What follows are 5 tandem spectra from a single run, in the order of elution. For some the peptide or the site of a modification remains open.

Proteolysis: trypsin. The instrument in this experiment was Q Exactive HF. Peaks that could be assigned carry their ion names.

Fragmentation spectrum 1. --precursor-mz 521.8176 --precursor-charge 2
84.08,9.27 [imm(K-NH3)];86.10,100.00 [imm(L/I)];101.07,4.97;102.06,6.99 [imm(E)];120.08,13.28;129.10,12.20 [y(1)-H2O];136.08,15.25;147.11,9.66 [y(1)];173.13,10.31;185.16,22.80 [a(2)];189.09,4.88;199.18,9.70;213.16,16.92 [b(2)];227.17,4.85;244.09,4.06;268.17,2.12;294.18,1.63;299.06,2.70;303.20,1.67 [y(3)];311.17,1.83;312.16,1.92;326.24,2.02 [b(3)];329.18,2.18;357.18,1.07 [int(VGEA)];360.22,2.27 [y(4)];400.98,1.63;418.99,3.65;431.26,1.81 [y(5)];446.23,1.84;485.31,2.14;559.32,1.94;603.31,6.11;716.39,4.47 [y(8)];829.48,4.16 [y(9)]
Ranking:
#1 IVLVGEAGVGK via the M+1 peak [confident, 99%]
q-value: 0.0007

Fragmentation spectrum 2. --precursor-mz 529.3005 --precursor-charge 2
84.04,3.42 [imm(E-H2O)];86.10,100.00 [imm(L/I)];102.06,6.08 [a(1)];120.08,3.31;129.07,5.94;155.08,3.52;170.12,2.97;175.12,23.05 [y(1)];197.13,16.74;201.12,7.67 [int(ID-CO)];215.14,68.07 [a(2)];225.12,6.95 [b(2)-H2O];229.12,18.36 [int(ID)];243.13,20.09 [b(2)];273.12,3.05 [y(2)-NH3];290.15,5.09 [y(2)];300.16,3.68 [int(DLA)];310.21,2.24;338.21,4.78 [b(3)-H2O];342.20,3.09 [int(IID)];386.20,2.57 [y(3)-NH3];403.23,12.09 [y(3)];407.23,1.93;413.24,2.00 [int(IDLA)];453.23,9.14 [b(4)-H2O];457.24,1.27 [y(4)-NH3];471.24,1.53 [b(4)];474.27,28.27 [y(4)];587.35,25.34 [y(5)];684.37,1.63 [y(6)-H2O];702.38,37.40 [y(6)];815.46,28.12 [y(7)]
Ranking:
#1 EIIDLALDR [likely, 75%]

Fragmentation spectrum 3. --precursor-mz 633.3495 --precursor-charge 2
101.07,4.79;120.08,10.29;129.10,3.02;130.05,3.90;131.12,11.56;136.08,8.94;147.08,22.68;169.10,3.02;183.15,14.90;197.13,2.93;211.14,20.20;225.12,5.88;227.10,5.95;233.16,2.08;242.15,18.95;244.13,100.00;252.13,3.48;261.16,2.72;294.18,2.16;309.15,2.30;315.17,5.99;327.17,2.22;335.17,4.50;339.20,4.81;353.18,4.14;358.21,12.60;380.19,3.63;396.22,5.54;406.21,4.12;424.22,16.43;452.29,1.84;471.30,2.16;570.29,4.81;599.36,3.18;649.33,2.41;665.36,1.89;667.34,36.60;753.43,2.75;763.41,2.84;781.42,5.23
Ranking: no peptide assigned

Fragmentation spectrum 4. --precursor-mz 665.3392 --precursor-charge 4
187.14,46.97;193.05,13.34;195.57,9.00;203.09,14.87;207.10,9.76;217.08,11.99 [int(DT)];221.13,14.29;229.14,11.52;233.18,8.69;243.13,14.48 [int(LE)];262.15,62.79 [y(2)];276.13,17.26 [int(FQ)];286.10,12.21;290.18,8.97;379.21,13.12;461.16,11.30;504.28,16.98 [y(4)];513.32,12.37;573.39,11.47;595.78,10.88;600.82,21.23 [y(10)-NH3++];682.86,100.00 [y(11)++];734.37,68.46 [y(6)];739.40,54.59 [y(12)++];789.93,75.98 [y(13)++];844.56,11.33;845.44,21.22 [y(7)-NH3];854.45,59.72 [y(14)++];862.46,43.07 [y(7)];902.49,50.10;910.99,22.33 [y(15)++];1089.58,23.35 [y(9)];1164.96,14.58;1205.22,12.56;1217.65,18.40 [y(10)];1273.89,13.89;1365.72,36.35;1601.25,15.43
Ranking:
#1 GLDTFDSTLETIFQNLKTELESR via the M+1 peak [confident, 99%]
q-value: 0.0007

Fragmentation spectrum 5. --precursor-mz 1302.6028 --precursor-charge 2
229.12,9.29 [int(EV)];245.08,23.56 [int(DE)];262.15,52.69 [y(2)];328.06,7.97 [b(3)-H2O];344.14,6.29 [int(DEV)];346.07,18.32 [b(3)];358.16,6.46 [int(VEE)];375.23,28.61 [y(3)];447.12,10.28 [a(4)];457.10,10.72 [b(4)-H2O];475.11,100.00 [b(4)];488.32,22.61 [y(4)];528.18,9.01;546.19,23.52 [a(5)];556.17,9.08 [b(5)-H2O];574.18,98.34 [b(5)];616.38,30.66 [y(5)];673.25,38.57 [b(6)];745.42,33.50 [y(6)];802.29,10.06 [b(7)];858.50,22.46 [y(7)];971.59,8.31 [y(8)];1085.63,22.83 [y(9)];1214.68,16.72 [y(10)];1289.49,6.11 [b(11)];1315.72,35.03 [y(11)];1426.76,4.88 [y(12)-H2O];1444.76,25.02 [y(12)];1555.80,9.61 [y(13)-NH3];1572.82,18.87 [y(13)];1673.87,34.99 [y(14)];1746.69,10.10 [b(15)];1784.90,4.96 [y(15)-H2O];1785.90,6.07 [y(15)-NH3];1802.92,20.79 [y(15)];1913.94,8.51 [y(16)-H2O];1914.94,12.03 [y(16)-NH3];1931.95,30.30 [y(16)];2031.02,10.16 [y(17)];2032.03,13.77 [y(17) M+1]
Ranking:
#1 C(pyrocam)SDEVVEETQETENLLEQLISR [likely, 70%]